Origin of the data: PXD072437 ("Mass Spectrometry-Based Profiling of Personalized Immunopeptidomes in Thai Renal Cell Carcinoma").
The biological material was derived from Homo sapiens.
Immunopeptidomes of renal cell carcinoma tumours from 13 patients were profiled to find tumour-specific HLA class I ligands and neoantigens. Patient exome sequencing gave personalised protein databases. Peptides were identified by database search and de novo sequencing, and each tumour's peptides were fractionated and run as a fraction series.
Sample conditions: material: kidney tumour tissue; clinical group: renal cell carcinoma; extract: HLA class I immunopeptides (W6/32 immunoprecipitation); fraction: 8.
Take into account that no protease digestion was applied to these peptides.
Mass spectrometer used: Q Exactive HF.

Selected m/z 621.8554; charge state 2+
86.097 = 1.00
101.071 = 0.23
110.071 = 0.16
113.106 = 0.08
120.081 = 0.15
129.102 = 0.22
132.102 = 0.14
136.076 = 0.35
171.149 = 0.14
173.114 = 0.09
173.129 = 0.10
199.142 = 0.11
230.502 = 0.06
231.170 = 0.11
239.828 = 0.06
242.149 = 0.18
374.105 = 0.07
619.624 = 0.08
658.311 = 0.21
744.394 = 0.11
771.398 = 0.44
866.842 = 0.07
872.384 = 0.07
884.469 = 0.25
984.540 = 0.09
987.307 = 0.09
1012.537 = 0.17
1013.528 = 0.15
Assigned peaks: 86.097 Imm-L/I | 771.398 b7 | 884.469 b8 | 101.071 Imm-Q | 658.311 b6 | 242.149 internal LQ | 1012.537 b9 | 132.102 y1 | 231.170 y2 | 984.540 a9
Proposed sequence: RETAEALLQVL
Match probability: 95%
Molecular formula: C54H95N15O18 | Calculated mass: 1241.6980 Da | Explained intensity: 57% | Protein: Methylenetetrahydrofolate reductase (NADPH) (MTHFR, P42898) | Taxon: Homo sapiens | Precursor neutral mass: 1241.696 Da